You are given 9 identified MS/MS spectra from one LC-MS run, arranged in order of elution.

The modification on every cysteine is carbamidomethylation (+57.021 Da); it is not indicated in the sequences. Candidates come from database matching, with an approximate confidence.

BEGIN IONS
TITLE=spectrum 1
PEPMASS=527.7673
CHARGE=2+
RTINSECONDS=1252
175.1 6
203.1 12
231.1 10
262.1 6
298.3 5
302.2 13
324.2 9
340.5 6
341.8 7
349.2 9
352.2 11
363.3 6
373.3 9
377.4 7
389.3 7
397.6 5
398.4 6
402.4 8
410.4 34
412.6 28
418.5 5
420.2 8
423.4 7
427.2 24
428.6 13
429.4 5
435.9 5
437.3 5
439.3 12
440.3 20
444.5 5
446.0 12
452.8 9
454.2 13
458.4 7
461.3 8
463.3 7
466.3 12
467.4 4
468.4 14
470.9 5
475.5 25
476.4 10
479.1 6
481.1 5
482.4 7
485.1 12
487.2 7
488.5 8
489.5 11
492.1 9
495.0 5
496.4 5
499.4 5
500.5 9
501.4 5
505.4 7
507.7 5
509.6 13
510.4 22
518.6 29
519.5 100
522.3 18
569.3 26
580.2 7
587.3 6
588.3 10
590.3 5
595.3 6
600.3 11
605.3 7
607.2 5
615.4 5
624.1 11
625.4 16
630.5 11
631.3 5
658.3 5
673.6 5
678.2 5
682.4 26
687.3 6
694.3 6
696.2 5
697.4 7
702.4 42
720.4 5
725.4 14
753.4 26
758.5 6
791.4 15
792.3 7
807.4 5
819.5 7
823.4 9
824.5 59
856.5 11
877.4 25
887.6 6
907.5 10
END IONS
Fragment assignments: y1 +R 175.1, y4 +HAG 440.3, y5 +E 569.3, y6 +L 682.4, y7 +A 753.4, y8 +A 824.5, b2 +TE 231.1, b3 +A 302.2, b4 +A 373.3, b6 +LE 615.4, b8 +HA 823.4, y8-NH3 807.4, a2 203.1, a6 587.3, b5-H2O or y9-H2O++ 468.4
Best hit: TEAALEHAGR 99%
Formula: C43H71N15O16 | Explained intensity: 21% | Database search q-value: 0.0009 | Observed mass: 1053.520 Da

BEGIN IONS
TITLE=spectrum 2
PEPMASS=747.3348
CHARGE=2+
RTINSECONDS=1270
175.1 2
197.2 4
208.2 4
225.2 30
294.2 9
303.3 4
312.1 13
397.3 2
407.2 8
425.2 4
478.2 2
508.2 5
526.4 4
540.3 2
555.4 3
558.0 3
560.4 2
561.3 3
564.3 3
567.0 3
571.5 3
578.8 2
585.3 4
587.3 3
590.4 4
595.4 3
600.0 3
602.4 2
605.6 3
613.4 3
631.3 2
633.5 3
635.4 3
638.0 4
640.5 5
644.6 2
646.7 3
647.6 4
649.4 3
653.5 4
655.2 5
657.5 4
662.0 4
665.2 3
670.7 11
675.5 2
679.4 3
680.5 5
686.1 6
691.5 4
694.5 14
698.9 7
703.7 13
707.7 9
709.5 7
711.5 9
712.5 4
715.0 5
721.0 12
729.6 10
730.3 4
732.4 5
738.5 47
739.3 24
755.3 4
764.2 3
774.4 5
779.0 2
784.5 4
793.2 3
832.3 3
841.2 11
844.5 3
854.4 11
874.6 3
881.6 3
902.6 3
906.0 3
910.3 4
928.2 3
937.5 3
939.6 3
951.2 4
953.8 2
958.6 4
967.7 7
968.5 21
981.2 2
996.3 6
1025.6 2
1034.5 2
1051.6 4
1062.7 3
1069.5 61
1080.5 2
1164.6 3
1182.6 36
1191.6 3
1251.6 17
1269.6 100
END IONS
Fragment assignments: y1 +R 175.1, y2 +Q 303.3, y4 +YE 595.4, y7 +DGS 854.4, y8 +N 968.5, y9 +T 1069.5, y10 +I 1182.6, y11 +S 1269.6, y12++ +H 703.7, b2 +SH 225.2, b3 +S 312.1, b4 +I 425.2, b5 +T 526.4, b7 +ND 755.3, b11 1191.6, y9-H2O 1051.6, y10-H2O 1164.6, y11-H2O 1251.6, b3-H2O 294.2, b4-H2O 407.2, b5-H2O 508.2, a2 197.2, a4 397.3, a10 1034.5, precursor-H2O++ 738.5
Best hit: SHSITNDGSYEQR 99%
Formula: C60H92N20O25 | Explained intensity: 56% | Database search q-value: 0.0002 | Observed mass: 1492.655 Da

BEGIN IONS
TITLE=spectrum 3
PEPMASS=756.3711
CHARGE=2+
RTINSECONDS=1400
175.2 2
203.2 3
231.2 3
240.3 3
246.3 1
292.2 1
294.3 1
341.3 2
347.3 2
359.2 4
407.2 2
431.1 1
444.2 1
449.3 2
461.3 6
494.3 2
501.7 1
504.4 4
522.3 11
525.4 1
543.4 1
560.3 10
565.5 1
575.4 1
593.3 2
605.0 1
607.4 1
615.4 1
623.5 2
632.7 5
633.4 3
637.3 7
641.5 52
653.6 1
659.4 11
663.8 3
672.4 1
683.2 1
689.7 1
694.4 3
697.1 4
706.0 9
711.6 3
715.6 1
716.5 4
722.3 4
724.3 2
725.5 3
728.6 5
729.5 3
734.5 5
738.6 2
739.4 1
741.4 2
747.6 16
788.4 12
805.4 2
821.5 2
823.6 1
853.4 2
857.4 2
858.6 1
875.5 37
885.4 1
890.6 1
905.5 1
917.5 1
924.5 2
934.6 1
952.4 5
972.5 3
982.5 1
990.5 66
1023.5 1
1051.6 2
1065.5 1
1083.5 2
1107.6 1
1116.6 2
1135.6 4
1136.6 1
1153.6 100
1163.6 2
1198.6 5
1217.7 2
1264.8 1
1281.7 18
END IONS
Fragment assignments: y1 +R 175.2, y4 +NTA 461.3, y5 +V 560.3, y6 +V 659.4, y7 +E 788.4, y8 +S 875.5, y9 +D 990.5, y10 +Y 1153.6, y11 +K 1281.7, y11++ 641.5, y12++ +E 706.0, b2 +TE 231.2, b3 +K 359.2, b4 +Y 522.3, b5 +D 637.3, b7 +SE 853.4, b8 +V 952.4, y8-H2O 857.4, y9-H2O 972.5, y10-H2O 1135.6, b4-H2O 504.4, a2 203.2, precursor-H2O++ 747.6, y8-H2O iso1 858.6, y10-H2O iso1 1136.6
Best hit: TEKYDSEVVNTAR 99%
Formula: C63H102N18O25 | Explained intensity: 76% | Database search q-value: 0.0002 | Observed mass: 1510.728 Da

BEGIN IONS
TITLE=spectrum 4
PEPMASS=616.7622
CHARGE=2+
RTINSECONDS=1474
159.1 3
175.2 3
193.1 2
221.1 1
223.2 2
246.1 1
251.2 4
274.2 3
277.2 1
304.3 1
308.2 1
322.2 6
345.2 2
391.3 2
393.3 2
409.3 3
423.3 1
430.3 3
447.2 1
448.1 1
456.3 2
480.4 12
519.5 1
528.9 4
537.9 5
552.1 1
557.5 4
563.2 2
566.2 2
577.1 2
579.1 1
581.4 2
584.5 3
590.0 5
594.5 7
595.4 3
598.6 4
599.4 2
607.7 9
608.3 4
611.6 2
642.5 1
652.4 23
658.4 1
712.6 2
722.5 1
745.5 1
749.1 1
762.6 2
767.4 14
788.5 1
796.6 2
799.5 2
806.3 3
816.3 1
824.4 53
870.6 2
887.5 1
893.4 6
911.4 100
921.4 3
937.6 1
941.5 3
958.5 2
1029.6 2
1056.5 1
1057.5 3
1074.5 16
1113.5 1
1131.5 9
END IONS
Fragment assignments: y1 +R 175.2, y4 +SFA 480.4, y5 +D 595.4, y6 +G 652.4, y7 +D 767.4, y8 +G 824.4, y9 +S 911.4, y10 +Y 1074.5, y10++ 537.9, y11 +G 1131.5, b2 +TG 159.1, b3 +Y 322.2, b4 +S 409.3, b6 +GD 581.4, y8-H2O 806.3, y9-H2O 893.4, y10-NH3 1057.5, b4-H2O 391.3, precursor-H2O++ 607.7
Best hit: TGYSGDGDSFAR 99%
Formula: C51H73N15O21 | Explained intensity: 72% | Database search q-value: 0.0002 | Observed mass: 1231.510 Da

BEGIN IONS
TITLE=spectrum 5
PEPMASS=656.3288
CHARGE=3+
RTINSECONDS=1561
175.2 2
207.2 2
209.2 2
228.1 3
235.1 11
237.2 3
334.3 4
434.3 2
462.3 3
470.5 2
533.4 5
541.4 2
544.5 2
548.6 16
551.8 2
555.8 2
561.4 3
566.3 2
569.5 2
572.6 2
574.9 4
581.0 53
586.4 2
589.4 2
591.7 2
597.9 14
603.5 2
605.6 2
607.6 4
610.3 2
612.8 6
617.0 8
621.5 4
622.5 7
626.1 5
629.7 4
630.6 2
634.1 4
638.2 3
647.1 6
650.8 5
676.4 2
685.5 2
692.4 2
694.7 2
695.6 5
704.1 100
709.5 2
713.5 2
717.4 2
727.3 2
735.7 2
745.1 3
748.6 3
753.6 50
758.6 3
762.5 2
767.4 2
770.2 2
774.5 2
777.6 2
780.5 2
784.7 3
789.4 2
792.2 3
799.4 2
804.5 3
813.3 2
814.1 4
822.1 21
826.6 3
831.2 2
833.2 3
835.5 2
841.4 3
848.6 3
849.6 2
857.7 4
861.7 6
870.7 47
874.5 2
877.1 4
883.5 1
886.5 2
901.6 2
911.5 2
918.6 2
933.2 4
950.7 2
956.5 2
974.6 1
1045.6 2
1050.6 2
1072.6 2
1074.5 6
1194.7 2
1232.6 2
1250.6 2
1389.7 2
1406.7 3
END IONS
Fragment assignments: y9++ 597.9, y11 +PD 1406.7, y11++ 704.1, y12++ +V 753.6, y13++ +H 822.1, y13+++ 548.6, y14++ +P 870.7, y14+++ 581.0, b2 +LN 228.1, b4 +PH 462.3, b5 +V 561.4, b13++ 762.5
Best hit: LNPHVPDEYNETNLRR 99%
Formula: C84H131N27O28 | Explained intensity: 56% | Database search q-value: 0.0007 | Observed mass: 1965.965 Da

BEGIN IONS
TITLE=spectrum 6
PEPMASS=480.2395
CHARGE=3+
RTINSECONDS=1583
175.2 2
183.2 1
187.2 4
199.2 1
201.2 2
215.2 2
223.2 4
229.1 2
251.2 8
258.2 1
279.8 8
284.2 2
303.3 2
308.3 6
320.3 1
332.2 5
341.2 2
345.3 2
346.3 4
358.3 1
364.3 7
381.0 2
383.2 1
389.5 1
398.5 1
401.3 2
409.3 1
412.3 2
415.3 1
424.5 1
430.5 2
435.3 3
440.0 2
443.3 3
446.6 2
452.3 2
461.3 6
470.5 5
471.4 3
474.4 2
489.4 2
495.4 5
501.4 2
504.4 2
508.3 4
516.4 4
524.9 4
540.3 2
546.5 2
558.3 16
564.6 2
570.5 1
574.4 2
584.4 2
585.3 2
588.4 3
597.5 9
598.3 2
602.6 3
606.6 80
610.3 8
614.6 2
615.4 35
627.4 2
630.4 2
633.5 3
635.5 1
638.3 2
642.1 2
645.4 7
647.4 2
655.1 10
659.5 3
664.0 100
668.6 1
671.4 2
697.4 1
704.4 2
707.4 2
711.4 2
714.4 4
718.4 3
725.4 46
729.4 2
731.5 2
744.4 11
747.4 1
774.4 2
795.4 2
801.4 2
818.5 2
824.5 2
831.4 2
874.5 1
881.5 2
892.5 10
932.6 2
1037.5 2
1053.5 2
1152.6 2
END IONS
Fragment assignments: y3 +GQK 332.2, y4 +E 461.3, y5 +P 558.3, y5++ 279.8, y6 +G 615.4, y6++ 308.3, y7 +V 714.4, b2 +HI 251.2, b3 +I 364.3, b4 +M 495.4, b5 +D 610.3, b6 +D 725.4, b7 +V 824.5, y4-H2O 443.3, y5-H2O 540.3, b3-H2O 346.3, a2 223.2
Best hit: HIIMDDVGPEGQK 99%
Formula: C61H99N17O21S | Explained intensity: 30% | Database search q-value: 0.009 | Observed mass: 1437.697 Da

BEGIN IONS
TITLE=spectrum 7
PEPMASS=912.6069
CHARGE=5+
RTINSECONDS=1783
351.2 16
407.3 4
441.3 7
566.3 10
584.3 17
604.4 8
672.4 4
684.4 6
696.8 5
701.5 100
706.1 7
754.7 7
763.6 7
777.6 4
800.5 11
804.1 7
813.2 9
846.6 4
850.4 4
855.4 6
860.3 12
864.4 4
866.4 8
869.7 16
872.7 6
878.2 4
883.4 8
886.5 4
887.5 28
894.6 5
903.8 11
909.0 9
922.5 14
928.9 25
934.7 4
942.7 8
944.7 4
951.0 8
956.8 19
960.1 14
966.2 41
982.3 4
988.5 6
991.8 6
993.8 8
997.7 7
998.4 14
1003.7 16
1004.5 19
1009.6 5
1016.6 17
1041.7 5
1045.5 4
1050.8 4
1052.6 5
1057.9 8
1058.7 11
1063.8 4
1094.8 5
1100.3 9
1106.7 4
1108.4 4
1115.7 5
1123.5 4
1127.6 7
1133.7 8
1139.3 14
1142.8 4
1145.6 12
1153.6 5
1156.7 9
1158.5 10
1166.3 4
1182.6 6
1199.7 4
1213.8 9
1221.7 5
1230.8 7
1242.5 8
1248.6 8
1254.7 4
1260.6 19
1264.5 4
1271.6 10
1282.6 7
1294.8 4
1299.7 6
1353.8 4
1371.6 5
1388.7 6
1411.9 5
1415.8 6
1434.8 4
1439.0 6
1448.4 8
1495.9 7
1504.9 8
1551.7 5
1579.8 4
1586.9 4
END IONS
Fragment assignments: y3 +HER 441.3, y4 +Y 604.4, y5 +P 701.5, y5++ 351.2, y6 +V 800.5, y7 +S 887.5, y8 +E 1016.6, y9 +E 1145.6, y10 +D 1260.6, y11 +Q 1388.7, y12 +Y 1551.7, y23++ 1411.9, b5 584.3, b8 +PSD 883.4, b12 1282.6, b15++ +KDV 813.2, b16++ +I 869.7, b26+++ 966.2, b27++ +I 1504.9, b27+++ 1003.7, b30+++ +YQD 1139.3, y5-NH3 684.4, y9-H2O 1127.6, y11-NH3 1371.6, y19-H2O++ 1156.7, y21-H2O++ 1271.6, b5-H2O 566.3, b10-NH3 1123.5
Best hit: ESDHDPSDKEAAKDVIFDDDTEHQGIIYQDEESVPYHER 99%
Formula: C194H284N52O76 | Explained intensity: 46% | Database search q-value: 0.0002 | Observed mass: 4557.998 Da

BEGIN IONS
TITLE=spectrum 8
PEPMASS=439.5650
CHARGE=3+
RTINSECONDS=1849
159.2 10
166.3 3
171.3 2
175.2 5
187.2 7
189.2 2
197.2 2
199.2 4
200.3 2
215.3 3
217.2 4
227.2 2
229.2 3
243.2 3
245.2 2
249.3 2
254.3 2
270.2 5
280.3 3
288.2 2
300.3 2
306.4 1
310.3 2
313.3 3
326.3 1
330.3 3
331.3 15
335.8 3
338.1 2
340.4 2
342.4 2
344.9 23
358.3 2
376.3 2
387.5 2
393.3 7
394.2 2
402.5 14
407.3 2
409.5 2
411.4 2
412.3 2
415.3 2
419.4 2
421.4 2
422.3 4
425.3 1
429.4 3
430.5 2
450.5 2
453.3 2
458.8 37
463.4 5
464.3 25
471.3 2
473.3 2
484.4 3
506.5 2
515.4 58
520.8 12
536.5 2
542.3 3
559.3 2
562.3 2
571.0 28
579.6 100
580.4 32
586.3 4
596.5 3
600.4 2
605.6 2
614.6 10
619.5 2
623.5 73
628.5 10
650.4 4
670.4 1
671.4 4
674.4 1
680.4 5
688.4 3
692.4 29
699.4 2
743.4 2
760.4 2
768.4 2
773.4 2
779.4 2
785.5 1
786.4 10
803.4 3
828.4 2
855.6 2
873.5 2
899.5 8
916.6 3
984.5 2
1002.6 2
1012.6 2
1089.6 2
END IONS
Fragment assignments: y1 +R 175.2, y2 +R 331.3, y5 +ELD 688.4, y5++ 344.9, y6 +D 803.4, y6++ 402.5, y7 +L 916.6, y7++ 458.8, y8++ +L 515.4, y9++ +E 579.6, y10++ +S 623.5, b2 +AS 159.2, b3 +E 288.2, y2-H2O 313.3, y4-NH3 542.3, y6-NH3 786.4, y9-H2O++ 571.0, y10-H2O++ 614.6, b3-H2O 270.2
Best hit: ASELLDELDRR 99%
Formula: C54H93N17O21 | Explained intensity: 58% | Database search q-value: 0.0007 | Observed mass: 1315.673 Da

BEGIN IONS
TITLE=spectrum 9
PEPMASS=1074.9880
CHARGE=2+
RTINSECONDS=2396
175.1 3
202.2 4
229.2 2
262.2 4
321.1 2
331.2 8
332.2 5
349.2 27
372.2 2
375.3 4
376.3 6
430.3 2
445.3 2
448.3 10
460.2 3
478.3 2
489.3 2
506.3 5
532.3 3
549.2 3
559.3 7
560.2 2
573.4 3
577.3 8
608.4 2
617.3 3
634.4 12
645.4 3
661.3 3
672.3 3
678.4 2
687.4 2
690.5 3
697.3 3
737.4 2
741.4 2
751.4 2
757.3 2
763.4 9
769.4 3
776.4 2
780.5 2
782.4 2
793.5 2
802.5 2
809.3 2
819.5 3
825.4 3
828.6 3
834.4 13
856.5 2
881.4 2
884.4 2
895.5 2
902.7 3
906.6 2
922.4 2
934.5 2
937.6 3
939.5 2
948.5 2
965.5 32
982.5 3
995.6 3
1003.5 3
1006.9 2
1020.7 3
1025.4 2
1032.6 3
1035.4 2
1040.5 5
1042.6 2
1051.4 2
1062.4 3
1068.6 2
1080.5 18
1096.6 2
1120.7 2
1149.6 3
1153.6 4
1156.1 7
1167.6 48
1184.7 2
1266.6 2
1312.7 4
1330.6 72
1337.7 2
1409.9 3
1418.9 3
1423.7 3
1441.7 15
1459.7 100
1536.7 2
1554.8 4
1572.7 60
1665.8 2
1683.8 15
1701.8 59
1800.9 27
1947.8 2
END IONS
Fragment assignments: y1 +R 175.1, y2 +S 262.2, y3 +L 375.3, y4 +M 506.3, y5 +Q 634.4, y6 +E 763.4, y7 +A 834.4, y8 +M 965.5, y9 +D 1080.5, y10 +S 1167.6, y11 +Y 1330.6, y12 +E 1459.7, y13 +I 1572.7, y14 +E 1701.8, y15 +V 1800.9, b2 +NS 202.2, b3 +F 349.2, b4 +V 448.3, b5 +E 577.3, b6 +I 690.5, b7 +E 819.5, b8 +Y 982.5, b10 +SD 1184.7, y4-NH3 489.3, y5-NH3 617.3, y8-NH3 948.5, y11-H2O 1312.7, y12-H2O 1441.7, y14-H2O 1683.8, b3-H2O 331.2, b4-H2O 430.3, b5-H2O 559.3, b6-H2O 672.3, b7-NH3 802.5, b9-H2O 1051.4, a3 321.1, a5 549.2
Best hit: NSFVEIEYSDMAEQMLSR 90%
Formula: C91H141N23O33S2 | Explained intensity: 78% | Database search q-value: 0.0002 | Observed mass: 2147.961 Da

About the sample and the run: Sample conditions: run type: fraction series; organism: Candidatus Nanohaloarchaeum antarcticus with Halorubrum lacusprofundi (enrichment co-culture); material: cells (whole cell protein extract); extract: SDS-PAGE gel slice, in-gel trypsin digest; fraction: gel slice below 52 kDa. Digestion of the proteins employed trypsin. Source instrument: Orbitrap Fusion Lumos. Fragment masses are of low resolution, good to about 0.5 m/z.